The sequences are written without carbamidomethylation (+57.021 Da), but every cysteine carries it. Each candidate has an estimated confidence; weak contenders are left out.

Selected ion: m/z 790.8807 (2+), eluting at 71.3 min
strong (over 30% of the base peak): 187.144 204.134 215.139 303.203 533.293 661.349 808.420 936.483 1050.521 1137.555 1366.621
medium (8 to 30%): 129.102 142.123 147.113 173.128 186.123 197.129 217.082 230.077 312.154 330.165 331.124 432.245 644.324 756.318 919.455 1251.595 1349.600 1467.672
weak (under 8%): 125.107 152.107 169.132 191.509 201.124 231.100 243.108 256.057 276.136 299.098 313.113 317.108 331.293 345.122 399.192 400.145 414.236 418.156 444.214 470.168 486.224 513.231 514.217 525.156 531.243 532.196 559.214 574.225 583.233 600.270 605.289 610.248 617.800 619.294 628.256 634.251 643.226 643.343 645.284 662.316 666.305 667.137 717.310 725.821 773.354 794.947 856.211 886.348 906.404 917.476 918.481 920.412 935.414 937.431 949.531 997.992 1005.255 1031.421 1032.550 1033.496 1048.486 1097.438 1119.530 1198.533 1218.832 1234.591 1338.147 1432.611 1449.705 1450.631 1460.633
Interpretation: LTN(+0.98)NSNQFQTEVGK
Match probability: 0.99
Lower-ranked matches: nothing close
PTMs: deamidation on N3
Elemental formula: C66H105N19O26
Mass error: -0.6 ppm
Intensity explained: 78%
From protein: Integrin beta-2 (ITGB2, P05107)
Precursor neutral mass: 1579.747 Da
Explained peaks: y1-H2O (129.102) | y1 (147.113) | y2-H2O (186.123) | a2 (187.144) | b2-H2O (197.129) | y2 (204.134) | b2 (215.139) | TN(+0.98) internal (217.082) | N(+0.98)N internal (230.077) | NQ internal (243.108) | QF internal (276.136) | N(+0.98)NS-H2O internal (299.098) | y3 (303.203) | b3-H2O (312.154) | TN(+0.98)N-H2O internal (313.113) | N(+0.98)NS internal (317.108) | b3 (330.165) | TN(+0.98)N internal (331.124) | y4-H2O (414.236) | TN(+0.98)NS internal (418.156) | y4 (432.245) | b4 (444.214) | b5-H2O (513.231) | b5-NH3 (514.217) | b5 (531.243) | y5 (533.293) | b6-NH3 (628.256) | y6-H2O (643.343) | y6-NH3 (644.324) | b6 (645.284) | y6 (661.349) | y13-NH3++ (725.821) | b7-NH3 (756.318) | y7 (808.420) | y8-NH3 (919.455) | b8 (920.412) | y8 (936.483) | y9-NH3 (1033.496) | y9 (1050.521) | y10 (1137.555) | y11 (1251.595) | y12-NH3 (1349.600) | y12 (1366.621) | y13 (1467.672)

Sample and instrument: Source organism: Homo sapiens. Proteins were subjected to digestion with trypsin. Fragment ions were generated by HCD.